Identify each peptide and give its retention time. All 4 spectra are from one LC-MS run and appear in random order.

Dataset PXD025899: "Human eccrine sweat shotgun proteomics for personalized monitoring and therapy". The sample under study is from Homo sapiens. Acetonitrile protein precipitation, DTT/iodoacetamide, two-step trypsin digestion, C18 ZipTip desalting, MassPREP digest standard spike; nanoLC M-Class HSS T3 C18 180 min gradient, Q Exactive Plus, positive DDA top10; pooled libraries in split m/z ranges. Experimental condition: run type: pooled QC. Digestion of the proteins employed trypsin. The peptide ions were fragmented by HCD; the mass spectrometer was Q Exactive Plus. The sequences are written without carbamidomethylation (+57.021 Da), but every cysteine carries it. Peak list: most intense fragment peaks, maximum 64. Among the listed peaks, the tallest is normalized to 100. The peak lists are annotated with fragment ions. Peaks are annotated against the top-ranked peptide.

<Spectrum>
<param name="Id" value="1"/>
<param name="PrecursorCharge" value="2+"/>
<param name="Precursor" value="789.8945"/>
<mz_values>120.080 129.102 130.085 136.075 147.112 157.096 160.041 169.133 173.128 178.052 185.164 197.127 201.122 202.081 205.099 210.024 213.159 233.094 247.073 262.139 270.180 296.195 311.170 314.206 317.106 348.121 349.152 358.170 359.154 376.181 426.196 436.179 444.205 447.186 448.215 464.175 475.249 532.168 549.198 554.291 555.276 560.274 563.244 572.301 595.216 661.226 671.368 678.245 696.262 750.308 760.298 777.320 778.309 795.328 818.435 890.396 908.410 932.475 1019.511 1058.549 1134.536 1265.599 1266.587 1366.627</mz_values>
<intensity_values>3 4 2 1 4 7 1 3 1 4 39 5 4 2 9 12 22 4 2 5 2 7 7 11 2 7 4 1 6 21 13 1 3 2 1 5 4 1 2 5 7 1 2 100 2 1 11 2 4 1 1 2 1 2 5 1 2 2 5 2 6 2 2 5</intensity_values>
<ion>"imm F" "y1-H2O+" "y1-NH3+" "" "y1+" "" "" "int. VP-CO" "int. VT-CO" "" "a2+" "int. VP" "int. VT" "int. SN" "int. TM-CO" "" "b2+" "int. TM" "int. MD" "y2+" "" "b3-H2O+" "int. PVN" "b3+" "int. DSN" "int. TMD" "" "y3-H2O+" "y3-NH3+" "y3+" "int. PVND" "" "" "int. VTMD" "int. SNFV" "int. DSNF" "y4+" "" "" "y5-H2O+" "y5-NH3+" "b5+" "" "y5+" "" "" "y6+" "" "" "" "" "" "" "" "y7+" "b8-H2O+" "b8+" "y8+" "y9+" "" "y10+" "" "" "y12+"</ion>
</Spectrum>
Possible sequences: {"IVTMDSNFVPVNDK": "99%"}
tR = 68.7 min

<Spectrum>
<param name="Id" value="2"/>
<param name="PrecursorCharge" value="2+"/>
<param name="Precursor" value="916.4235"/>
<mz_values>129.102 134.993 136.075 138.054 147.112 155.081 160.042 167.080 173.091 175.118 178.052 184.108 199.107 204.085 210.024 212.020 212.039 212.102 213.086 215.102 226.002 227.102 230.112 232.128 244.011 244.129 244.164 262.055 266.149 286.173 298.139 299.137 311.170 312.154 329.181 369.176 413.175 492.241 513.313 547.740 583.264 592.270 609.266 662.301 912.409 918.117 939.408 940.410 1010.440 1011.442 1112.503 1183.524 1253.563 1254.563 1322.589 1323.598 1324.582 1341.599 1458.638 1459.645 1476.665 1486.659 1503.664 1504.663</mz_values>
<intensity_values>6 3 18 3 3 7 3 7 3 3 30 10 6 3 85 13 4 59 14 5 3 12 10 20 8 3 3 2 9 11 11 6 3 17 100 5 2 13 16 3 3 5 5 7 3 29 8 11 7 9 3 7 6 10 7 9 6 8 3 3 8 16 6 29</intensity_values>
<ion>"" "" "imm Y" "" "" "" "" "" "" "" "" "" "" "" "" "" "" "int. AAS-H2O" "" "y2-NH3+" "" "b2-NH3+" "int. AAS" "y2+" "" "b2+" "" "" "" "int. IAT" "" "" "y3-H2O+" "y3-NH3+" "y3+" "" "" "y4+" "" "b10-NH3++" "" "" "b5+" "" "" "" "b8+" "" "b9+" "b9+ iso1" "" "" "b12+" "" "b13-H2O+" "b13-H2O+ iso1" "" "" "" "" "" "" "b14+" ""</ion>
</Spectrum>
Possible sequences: {"DKNNHCGIATAASYPNV": "99%"}
tR = 45.2 min

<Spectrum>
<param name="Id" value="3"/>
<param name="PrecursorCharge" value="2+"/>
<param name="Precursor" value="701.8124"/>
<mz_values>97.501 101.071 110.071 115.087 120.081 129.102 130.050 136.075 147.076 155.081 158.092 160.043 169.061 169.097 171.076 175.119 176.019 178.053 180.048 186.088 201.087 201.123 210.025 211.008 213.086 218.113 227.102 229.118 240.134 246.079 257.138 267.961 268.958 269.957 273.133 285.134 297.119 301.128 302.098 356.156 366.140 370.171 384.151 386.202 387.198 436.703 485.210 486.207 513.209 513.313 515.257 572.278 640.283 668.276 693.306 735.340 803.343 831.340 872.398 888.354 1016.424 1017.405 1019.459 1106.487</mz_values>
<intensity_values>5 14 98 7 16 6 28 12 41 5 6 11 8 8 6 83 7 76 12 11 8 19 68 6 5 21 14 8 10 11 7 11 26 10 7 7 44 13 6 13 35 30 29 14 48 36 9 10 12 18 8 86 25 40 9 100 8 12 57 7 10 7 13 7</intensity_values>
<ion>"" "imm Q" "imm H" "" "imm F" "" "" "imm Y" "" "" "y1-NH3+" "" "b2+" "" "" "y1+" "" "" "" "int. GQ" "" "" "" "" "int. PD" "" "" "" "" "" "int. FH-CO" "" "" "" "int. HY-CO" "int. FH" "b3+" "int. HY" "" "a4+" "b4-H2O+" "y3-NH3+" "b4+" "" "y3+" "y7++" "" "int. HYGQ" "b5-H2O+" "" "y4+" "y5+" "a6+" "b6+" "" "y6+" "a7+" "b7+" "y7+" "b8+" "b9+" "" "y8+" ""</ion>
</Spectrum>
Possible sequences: {"(pyro)-QGQSFHYGQPDR": "99%"}
tR = 32.5 min

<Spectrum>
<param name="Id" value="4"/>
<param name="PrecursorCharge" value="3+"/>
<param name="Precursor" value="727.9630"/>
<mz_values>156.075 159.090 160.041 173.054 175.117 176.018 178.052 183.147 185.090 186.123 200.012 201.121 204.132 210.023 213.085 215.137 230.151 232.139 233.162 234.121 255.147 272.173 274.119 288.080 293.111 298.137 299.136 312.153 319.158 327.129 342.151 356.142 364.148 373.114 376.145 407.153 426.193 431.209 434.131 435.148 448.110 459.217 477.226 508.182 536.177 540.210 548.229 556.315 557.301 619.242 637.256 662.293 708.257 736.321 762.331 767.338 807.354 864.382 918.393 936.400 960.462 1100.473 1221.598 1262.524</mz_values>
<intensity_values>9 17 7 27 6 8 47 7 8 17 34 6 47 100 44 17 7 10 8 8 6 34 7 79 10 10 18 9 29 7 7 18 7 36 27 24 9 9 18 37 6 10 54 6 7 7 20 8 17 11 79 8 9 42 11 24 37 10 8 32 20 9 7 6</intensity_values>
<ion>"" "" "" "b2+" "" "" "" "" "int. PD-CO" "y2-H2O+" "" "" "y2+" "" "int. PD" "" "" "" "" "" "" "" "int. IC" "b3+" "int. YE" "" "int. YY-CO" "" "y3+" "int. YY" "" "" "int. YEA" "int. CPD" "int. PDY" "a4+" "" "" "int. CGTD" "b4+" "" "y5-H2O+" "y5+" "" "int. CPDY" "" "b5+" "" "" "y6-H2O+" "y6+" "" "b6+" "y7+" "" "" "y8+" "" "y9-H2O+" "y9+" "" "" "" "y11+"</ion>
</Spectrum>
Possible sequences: {"DGDFICPDYYEAVCGTDGK": "99%"}
tR = 85.6 min